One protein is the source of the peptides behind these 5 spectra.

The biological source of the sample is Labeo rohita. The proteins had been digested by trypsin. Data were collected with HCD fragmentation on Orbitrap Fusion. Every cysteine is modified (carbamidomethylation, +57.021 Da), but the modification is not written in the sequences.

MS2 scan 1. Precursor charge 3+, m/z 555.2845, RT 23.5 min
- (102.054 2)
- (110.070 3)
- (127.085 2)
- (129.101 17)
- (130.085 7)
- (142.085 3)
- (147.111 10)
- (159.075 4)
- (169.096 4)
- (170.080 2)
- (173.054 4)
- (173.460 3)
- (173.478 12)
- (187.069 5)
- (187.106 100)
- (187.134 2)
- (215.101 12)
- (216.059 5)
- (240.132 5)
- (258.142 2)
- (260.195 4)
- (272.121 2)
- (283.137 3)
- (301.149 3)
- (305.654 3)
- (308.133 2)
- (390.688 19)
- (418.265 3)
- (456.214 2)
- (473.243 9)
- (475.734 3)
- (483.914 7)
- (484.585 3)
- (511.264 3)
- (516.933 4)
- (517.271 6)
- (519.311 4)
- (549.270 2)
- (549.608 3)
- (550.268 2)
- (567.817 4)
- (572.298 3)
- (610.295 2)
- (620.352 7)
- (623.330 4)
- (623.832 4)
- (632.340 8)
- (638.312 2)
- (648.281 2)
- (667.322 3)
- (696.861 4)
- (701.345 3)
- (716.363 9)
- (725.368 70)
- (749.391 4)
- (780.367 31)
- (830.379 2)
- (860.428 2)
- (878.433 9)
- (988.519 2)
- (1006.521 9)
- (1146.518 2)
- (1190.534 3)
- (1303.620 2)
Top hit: DVGEEKKEETTGTLK
Chance of being right: 99%
Peak annotations:
- y1, 147.111
- y2, 260.195
- y4, 418.265
- y5, 519.311
- y6, 620.352
- y7, 749.391
- y8, 878.433
- y9, 1006.521
- y10++, 567.817
- y11++, 632.340
- y12++, 696.861
- y13++, 725.368
- y13+++, 483.914
- y14+++, 516.933
- b2, 215.101
- b3, 272.121
- y1-H2O, 129.101
- y1-NH3, 130.085
- y8-H2O, 860.428
- y9-H2O, 988.519
- y11-H2O++, 623.330
- y11-NH3++, 623.832
- y13-H2O++, 716.363
- a2, 187.106
- precursor-H2O+++, 549.270
- precursor-NH3+++, 549.608
- internal TG, 159.075
- internal GE, 187.069
- internal EK-H2O, 240.132
- internal EK, 258.142
- E immonium, 102.054
- y14+++ isotope, 517.271

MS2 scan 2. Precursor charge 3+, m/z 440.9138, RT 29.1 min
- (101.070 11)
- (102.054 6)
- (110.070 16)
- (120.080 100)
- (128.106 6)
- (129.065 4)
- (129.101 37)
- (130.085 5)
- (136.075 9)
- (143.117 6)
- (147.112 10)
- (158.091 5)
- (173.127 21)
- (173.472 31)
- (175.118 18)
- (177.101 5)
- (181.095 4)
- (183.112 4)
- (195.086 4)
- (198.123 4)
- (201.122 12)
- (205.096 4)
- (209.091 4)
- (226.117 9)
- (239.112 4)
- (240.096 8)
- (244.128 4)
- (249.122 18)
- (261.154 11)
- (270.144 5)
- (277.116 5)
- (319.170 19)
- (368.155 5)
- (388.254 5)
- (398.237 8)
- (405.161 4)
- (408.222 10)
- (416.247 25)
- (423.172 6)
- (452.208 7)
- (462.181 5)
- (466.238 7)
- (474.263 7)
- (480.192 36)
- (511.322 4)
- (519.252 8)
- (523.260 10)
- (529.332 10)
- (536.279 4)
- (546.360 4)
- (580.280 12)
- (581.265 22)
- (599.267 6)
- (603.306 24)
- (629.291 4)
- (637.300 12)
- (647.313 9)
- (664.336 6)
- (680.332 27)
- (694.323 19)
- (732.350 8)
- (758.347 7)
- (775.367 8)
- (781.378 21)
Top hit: KSTVLQQQFNK
Chance of being right: 99%
Peak annotations:
- y1, 147.112
- y2, 261.154
- y3, 408.222
- y4, 536.279
- y5, 664.336
- b4, 416.247
- b5, 529.332
- y1-H2O, 129.101
- y1-NH3, 130.085
- y2-NH3, 244.128
- y4-NH3, 519.252
- y5-NH3, 647.313
- y6-NH3, 775.367
- b2-H2O, 198.123
- b4-H2O, 398.237
- b5-H2O, 511.322
- a4, 388.254
- Q immonium, 101.070
- F immonium, 120.080
Likely also present: HGGGGGGFGGGGFGSR (3+), giving y1 175.118, b2 195.086, y3 319.170, b6 423.172, y4 466.238, b7 480.192, y5 523.260, y6 580.280, y7 637.300, y8 694.323

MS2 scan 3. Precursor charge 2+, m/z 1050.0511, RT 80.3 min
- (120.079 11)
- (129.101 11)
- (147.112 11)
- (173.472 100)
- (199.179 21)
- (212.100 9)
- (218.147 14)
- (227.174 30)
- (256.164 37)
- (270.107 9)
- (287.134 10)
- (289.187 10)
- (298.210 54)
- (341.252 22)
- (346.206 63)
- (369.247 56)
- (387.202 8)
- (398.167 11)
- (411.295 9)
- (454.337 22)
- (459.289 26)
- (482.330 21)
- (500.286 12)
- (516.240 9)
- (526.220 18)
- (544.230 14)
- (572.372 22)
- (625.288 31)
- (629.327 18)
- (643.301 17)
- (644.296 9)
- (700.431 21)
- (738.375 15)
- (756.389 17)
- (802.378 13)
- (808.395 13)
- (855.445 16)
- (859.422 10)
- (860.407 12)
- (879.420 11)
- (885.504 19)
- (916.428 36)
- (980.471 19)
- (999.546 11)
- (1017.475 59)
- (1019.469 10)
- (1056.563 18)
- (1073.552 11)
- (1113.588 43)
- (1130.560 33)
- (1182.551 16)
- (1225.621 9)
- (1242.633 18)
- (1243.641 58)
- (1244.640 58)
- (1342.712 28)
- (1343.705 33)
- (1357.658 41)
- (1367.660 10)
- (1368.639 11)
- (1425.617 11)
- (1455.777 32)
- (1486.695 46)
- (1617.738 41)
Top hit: LLAALMEDEGGNGQQLLGAAK
Chance of being right: 90%
Peak annotations:
- y1, 147.112
- y2, 218.147
- y3, 289.187
- y4, 346.206
- y5, 459.289
- y6, 572.372
- y7, 700.431
- y9, 885.504
- y10, 999.546
- y11, 1056.563
- y12, 1113.588
- y13, 1242.633
- y14, 1357.658
- y15, 1486.695
- y16, 1617.738
- b2, 227.174
- b3, 298.210
- b4, 369.247
- b5, 482.330
- y1-H2O, 129.101
- y13-NH3, 1225.621
- a2, 199.179
- a4, 341.252
- a5, 454.337
- internal LAA, 256.164
- internal AALM, 387.202
Likely also present: EGTQQVLVLITGGPSQDEVK (2+), giving b5 544.230, b6 643.301, b8 855.445, y9 916.428, y10 1017.475, y11 1130.560, y12 1243.641, y13 1342.712

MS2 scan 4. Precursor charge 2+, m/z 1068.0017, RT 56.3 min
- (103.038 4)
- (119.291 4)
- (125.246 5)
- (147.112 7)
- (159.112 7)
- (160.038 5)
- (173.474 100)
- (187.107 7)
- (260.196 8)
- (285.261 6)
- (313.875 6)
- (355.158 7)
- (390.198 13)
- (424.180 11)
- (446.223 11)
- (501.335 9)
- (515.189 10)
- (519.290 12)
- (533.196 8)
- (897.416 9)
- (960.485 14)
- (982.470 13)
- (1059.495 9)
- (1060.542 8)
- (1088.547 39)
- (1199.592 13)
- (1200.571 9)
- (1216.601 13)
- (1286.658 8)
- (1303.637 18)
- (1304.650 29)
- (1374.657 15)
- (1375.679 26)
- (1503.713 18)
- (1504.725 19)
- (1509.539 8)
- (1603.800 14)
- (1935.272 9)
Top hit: SVEGCVEASQGATNDEQLLK
Chance of being right: 99%
Peak annotations:
- y1, 147.112
- y2, 260.196
- y4, 501.335
- y8, 960.485
- y10, 1088.547
- y11, 1216.601
- y12, 1303.637
- y13, 1374.657
- y14, 1503.713
- b2, 187.107
- b5, 533.196
- y11-NH3, 1199.592
- b4-H2O, 355.158
- b5-H2O, 515.189
- a2, 159.112
- precursor-NH3++, 1059.495
- y14 isotope, 1504.725

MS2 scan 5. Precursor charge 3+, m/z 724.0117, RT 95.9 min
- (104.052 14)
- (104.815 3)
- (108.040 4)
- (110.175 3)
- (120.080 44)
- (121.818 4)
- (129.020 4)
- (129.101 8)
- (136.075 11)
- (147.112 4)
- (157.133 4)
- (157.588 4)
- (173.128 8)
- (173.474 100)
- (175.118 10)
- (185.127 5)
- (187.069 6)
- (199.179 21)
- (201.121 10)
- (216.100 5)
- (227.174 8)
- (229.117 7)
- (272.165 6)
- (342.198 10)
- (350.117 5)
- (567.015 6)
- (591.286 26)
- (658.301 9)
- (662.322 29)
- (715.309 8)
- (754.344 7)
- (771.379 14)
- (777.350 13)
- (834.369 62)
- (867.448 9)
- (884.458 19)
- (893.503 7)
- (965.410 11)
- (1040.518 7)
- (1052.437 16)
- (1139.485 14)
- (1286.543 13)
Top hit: ILDVTDNIFSSMGDAGEMVR
Chance of being right: 99%
Peak annotations:
- y1, 175.118
- y5, 591.286
- y6, 662.322
- y7, 777.350
- y8, 834.369
- y9, 965.410
- y10, 1052.437
- y11, 1139.485
- y12, 1286.543
- b2, 227.174
- b3, 342.198
- b7, 771.379
- b8, 884.458
- b7-NH3, 754.344
- b8-NH3, 867.448
- a2, 199.179
- internal VT-CO, 173.128
- internal DA, 187.069
- internal VT, 201.121
- internal LD, 229.117
- M immonium, 104.052
- F immonium, 120.080

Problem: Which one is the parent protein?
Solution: Talin-1 isoform X1 (ROHU_010429, A0A498LW71).